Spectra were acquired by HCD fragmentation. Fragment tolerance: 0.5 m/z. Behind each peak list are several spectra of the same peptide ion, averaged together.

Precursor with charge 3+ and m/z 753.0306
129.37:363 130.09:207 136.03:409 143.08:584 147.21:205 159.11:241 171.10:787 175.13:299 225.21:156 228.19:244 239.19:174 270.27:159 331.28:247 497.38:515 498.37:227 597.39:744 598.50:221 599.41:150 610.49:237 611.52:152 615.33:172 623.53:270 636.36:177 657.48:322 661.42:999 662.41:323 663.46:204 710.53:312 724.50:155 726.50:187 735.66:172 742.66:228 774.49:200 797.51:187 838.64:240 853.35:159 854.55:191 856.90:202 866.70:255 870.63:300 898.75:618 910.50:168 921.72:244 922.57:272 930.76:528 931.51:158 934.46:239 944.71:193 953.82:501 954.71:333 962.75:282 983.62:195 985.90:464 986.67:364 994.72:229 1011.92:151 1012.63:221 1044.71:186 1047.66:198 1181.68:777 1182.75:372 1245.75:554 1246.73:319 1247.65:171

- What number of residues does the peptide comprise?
  Peptide length = 19 residues.

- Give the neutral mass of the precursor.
  M = (m/z − 1.00728) × 3 = 2256.070 Da.

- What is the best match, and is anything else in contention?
  VAVQM[+15.9949]NDTHPTLC[+57.0215]IPELM[+15.9949]R
Conf.: confident
Other candidates: nothing close

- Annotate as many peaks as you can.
    143.08 a2
  171.10 b2
  175.13 y1
  270.27 b3
  331.28 y5(2+)
  623.53 y10(2+)
  661.42 y5
  742.66 y12(2+) or b13(2+)
  774.49 y6
  838.64 b15-18(2+)
  856.90 y14(2+)
  930.76 y15(2+)
  934.46 y7
  994.72 y16(2+)
  1012.63 b9
  1047.66 y8
  1245.75 y10
  1246.73 y10 isotope

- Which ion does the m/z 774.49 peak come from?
  m/z 774.49 represents y6, namely the last 6 residues (IPELMR), charge 1+.

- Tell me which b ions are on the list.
  b2, b3 and b9.

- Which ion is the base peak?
  At m/z 661.42: y5, corresponding to the last 5 residues (PELMR), charge 1+.